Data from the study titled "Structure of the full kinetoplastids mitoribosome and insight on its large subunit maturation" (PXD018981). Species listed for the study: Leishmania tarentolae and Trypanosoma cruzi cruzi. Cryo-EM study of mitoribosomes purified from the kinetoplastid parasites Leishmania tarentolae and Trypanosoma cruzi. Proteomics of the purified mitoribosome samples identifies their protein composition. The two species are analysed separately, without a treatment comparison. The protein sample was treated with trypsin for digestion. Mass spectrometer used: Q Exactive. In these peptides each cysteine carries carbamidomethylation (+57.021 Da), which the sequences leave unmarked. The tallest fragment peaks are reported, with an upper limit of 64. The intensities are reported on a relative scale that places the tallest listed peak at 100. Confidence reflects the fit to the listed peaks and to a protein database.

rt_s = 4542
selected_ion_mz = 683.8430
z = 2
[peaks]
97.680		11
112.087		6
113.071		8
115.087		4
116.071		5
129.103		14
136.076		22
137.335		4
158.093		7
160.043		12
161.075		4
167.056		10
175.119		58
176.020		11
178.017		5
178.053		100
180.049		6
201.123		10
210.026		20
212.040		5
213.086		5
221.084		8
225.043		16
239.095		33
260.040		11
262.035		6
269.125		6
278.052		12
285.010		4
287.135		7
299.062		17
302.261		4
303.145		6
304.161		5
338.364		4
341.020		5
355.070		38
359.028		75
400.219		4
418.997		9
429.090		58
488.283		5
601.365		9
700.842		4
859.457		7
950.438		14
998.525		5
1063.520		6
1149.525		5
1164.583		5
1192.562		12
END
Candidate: GMYREELAIER, 0.99
Modified residues: none
Calculated monoisotopic mass: 1365.6711 Da
Precursor mass error: +0.3 ppm
Intensity explained: 24%
Cleavages seen: 6 of 10
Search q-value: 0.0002
Taxon: Leishmania tarentolae
Observed mass: 1365.671 Da
Order not fixed by the main ion series: G1-R4
Fragment matches: 175.119 = y1; 136.076 = Imm-Y; 950.438 = b8; 1192.562 = b10; 601.365 = y5; 158.093 = y1-NH3; 287.135 = y2-NH3; 859.457 = y7; 1063.520 = b9; 112.087 = Imm-R-NH3; 488.283 = y4; 998.525 = y8-NH3; 304.161 = y2; 161.075 = a2; 400.219 = y3-NH3